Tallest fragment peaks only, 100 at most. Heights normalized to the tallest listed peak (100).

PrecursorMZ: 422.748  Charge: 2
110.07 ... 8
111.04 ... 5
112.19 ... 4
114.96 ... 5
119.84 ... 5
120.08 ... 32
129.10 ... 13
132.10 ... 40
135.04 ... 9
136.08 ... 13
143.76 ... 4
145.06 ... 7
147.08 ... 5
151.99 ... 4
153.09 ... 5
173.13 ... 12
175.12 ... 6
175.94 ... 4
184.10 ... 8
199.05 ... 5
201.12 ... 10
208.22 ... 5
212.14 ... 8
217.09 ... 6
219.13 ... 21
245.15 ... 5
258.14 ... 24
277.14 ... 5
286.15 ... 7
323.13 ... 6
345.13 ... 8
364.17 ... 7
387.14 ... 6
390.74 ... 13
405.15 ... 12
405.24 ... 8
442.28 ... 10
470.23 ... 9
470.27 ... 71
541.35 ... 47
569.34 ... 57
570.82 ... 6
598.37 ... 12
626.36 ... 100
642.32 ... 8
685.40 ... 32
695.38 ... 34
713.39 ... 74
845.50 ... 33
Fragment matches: 132.10 y1 +L | 219.13 y2 +S | 286.15 b2 +RE | 470.27 b4 +LA | 569.34 b5 +V | 626.36 b6 +G | 713.39 b7 +S | 201.12 y2-18 | 258.14 y3-18 | 695.38 b7-18 | 442.28 a4 | 541.35 a5 | 598.37 a6 | 685.40 a7 | 145.06 internal GS
Candidate: RELAVGSL (0.98)
Mods: none; Calculated mass: 843.4814 Da; Protein: Nuclear pore complex protein Nup98-Nup96 (NUP98, P52948); Protein positions: 1810-1817; Observed mass: 843.481 Da

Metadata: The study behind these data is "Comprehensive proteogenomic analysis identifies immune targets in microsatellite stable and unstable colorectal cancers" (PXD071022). The sample comes from Homo sapiens. Conditions of this sample: material: primary tumor tissue (colon); clinical group: colorectal adenocarcinoma; extract: HLA class I peptides (W6/32 immunoprecipitation). The spectra come from peptides that were not subjected to protease digestion. Tandem mass spectra were obtained on Orbitrap Ascend.